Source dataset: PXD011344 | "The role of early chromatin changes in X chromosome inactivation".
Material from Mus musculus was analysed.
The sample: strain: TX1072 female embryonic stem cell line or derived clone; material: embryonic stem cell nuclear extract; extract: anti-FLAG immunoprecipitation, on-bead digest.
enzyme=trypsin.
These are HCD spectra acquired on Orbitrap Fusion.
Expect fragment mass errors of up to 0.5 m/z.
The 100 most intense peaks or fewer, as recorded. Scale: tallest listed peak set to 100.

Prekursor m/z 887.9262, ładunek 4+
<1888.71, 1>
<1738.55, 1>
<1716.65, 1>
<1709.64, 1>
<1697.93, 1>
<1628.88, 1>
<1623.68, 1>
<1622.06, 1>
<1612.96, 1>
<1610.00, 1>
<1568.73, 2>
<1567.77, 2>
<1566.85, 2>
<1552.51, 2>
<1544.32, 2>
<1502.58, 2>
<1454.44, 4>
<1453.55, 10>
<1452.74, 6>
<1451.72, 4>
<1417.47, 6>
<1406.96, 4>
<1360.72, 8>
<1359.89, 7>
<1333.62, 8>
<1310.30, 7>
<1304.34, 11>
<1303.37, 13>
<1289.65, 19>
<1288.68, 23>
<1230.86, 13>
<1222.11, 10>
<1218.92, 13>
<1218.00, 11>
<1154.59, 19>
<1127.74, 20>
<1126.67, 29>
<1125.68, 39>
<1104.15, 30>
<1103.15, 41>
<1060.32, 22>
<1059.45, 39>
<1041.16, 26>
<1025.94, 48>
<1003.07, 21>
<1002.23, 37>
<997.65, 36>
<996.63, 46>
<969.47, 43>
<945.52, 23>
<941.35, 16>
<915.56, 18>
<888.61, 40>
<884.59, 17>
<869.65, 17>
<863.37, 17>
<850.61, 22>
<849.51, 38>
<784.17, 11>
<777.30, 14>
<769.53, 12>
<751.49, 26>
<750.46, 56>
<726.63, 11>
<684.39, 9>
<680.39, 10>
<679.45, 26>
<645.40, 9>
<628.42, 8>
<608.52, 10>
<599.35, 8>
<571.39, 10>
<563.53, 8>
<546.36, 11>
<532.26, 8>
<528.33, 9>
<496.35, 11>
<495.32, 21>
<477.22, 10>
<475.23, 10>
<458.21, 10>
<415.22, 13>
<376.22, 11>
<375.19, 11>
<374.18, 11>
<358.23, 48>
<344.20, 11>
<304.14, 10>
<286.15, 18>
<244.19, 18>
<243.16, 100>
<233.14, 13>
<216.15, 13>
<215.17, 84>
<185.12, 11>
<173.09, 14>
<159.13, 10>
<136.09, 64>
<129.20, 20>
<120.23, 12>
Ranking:
- LEMTAVADIFDRDGDGYIDYYEFVAALHPNK [0.99]
Modifications: none; Molecular formula: C161H234N38O51S; Calculated monoisotopic mass: 3547.6606 Da; Precursor error: +4.3 ppm; Bonds covered: 19 of 30; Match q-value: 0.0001; Species: Mus musculus; Order not fixed by the main ion series: L1-E2, F10-I18, P29-K31
Marked peaks:
120.23	imm. F
129.20	y1-H2O
136.09	imm. Y
215.17	a2
243.16	b2
358.23	y3
374.18	b3
475.23	b4
477.22	y4-H2O
495.32	y4
528.33	b5-H2O
546.36	b5
563.53	y10^2+
608.52	y5
645.40	b6
679.45	y6
680.39	y6 M+1
726.63	y12^2+
750.46	y7
751.49	y7 M+1
784.17	y13^2+
849.51	y8
850.61	y8 M+1
945.52	y24^3+
996.63	y9
997.65	y9 M+1
1002.23	y26^3+
1025.94	y27^3+
1059.45	y28^3+
1103.15	y29^3+
1125.68	y10
1126.67	y10 M+1
1288.68	y11
1289.65	y11 M+1
1303.37	y22^2+
1359.89	y23^2+
1417.47	y24^2+
1451.72	y12
1452.74	y25^2+
1502.58	y26^2+
1566.85	y13
1567.77	y13 M+1